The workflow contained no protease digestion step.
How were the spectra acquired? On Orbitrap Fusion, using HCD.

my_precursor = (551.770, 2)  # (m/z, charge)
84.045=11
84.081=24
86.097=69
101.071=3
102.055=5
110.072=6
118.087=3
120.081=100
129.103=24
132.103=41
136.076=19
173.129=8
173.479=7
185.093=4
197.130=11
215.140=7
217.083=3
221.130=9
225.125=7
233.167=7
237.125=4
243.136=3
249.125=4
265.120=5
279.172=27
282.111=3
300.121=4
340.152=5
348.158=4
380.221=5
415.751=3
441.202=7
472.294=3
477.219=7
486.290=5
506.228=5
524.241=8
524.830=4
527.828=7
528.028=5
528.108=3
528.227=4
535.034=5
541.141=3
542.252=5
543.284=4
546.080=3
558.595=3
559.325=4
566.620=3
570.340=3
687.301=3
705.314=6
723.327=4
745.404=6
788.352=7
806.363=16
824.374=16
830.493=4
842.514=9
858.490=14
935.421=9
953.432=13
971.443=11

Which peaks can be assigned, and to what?
- 132.103: y1
- 279.172: y2
- 380.221: y3
- 543.284: y4
- 243.136: b2
- 723.327: b6
- 824.374: b7
- 971.443: b8
- 225.125: b2-H2O
- 340.152: b3-H2O
- 441.202: b4-H2O
- 542.252: b5-H2O
- 705.314: b6-H2O
- 806.363: b7-H2O
- 953.432: b8-H2O
- 102.055: a1
- 215.140: a2
- 217.083: internal DT
- 221.130: internal TF-CO
- 237.125: internal TY-CO
- 249.125: internal TF
- 265.120: internal TY
- 84.045: Imm-E-H2O
- 86.097: Imm-L/I
- 120.081: Imm-F
- 136.076: Imm-Y

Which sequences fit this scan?
ELDTTYTFL
Conf.: 0.99

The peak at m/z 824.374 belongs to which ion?
m/z 824.374 is b7: the first 7 residues (ELDTTYT), charge 1+.

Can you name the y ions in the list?
y1, y2, y3 and y4.

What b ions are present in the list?
b2, b6, b7 and b8.

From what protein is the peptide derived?
Coiled-coil domain-containing protein 171 (CCDC171, Q6TFL3), residues 1284 to 1292.